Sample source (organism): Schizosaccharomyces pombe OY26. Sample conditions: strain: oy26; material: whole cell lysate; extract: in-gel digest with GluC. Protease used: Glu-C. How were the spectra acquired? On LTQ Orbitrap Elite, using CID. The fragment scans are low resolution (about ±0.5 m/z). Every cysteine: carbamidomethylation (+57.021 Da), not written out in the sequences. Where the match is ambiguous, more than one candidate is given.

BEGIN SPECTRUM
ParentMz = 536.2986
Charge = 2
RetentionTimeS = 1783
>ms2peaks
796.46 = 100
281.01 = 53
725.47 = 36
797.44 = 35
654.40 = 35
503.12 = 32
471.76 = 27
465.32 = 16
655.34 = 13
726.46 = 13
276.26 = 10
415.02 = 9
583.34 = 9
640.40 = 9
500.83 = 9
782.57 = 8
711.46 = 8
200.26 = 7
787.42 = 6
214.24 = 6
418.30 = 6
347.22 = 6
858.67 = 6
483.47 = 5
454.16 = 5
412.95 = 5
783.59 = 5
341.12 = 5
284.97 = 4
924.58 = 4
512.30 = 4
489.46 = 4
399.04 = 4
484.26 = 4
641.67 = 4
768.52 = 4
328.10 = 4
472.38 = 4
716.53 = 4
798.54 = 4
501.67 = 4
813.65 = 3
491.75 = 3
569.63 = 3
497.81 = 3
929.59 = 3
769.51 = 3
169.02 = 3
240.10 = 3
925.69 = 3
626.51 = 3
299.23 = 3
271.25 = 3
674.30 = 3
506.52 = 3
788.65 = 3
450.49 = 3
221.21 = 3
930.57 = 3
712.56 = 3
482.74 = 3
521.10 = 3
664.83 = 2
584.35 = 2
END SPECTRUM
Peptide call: AAAAARAAAAKE (almost certain)
Modified residues: none; Monoisotopic mass: 1070.5833 Da; Precursor error: -0.6 ppm; Share of listed intensity explained: 63%; Bonds covered: 11 of 11; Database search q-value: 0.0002; Protein: Probable asparagine--tRNA ligase, cytoplasmic (nrs1, O94567); Protein positions: 94-105; Neutral mass: 1070.583 Da
Interpreted peaks: b10 (796.46), y6++ (281.01), b9 (725.47), b10 M+1 (797.44), b8 (654.40), y10++ (465.32), b8 M+1 (655.34), b9 M+1 (726.46), y2 (276.26), b7 (583.34), y11++ (500.83), y8 (787.42), b3 (214.24), y4 (418.30), y3 (347.22), b11 (924.58), b6 (512.30), a10 (768.52), y7 (716.53), y10 (929.59), b11 M+1 (925.69), b7 M+1 (584.35)